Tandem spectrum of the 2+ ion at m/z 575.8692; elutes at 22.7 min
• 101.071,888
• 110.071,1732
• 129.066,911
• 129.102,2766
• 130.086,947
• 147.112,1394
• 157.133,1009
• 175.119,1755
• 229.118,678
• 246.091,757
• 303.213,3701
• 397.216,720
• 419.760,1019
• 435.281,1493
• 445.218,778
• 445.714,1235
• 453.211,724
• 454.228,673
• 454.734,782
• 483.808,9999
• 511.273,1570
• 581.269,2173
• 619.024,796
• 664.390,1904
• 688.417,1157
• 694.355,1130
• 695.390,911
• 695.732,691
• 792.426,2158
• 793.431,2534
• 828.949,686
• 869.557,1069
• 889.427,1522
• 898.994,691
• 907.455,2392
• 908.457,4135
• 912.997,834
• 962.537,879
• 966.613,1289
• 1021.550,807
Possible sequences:
- AIPPTLAALRK (0.99)
Modifications: none; Calculated monoisotopic mass: 1149.7234 Da; Error: +0.4 ppm; Backbone bonds with an ion: 4 of 10; Source protein: Mammalian cell entry related domain protein (Amuc_0161, B2ULW1); Observed mass: 1149.724 Da; Stretches of unproven order: A1-I2, P4-L9
Labelled peaks:
y1 +K 147.11
y2 +R 303.21
y8 869.56
y8 2+ 435.28
y9 +P 966.61
y9 2+ 483.81
y1-H2O 129.10
y1-NH3 130.09
a2 157.13

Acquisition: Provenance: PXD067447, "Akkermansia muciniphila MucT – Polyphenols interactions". The sample derives from Akkermansia muciniphila ATCC BAA-835. Experimental condition: strain: MucT (ATCC BAA-835); material: cells; medium: basal medium; treatment: vehicle control; time: 21 h. The enzyme used for digestion was trypsin. How were the spectra acquired? On Orbitrap Exploris 480, using HCD.